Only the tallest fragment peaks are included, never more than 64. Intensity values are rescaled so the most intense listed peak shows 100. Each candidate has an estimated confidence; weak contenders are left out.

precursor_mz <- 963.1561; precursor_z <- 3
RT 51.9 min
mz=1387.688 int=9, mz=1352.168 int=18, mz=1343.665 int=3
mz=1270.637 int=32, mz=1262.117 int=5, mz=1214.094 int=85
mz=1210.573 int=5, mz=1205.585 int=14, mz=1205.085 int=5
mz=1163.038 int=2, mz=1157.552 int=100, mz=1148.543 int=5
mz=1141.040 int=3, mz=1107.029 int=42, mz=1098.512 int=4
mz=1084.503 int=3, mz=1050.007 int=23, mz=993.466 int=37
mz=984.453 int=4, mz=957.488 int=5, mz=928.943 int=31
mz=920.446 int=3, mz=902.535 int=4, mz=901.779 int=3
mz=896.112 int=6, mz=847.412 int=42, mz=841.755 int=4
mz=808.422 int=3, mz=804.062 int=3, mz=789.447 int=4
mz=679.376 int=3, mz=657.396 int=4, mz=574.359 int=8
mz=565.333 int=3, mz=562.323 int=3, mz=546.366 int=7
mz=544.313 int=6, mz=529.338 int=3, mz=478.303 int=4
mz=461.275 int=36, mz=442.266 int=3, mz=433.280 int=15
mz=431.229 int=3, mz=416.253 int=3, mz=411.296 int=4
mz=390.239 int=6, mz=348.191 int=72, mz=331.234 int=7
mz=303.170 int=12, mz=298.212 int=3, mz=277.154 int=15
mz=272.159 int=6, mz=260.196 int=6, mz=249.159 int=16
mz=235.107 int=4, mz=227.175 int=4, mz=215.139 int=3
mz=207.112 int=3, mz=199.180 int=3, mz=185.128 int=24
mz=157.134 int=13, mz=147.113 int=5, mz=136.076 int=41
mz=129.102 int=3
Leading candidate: IAYLLTNLEYPRTESEWENSFALK, 0.99
Chemical formula: C133H199N31O41; Theoretical neutral mass: 2886.4440 Da; Precursor mass error: +0.9 ppm; Explained intensity: 92%; Bonds covered: 18 of 23; Measured neutral mass: 2886.446 Da
Peak assignments:
129.10 → y1-H2O
136.08 → imm. Y
147.11 → y1
157.13 → a2
185.13 → b2
199.18 → LL-CO internal
207.11 → AY-CO internal
215.14 → LT internal
227.18 → LL internal
235.11 → AY internal
249.16 → YL-CO internal
260.20 → y2
277.15 → YL internal
331.23 → y3
348.19 → b3
390.24 → YLL internal
433.28 → a4
442.27 → LLTN internal
461.28 → b4
478.30 → y4
546.37 → a5
565.33 → y5
574.36 → b5
657.40 → b6-H2O
679.38 → y6
789.45 → b7
808.42 → y7
847.41 → y14++
901.78 → y22+++
902.54 → b8
928.94 → y15++
957.49 → precursor-NH3+++
984.45 → y16-H2O++
993.47 → y16++
1050.01 → y17++
1098.51 → y18-NH3++
1107.03 → y18++
1148.54 → y19-H2O++
1157.55 → y19++
1205.09 → y20-H2O++
1205.59 → b20++
1210.57 → y10
1214.09 → y20++
1262.12 → y21-NH3++
1270.64 → y21++
1343.67 → y22-NH3++
1352.17 → y22++
1387.69 → y23++

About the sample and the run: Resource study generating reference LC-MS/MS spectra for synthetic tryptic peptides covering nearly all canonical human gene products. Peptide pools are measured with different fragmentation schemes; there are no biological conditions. Fragmented by HCD. Source: synthetic peptides.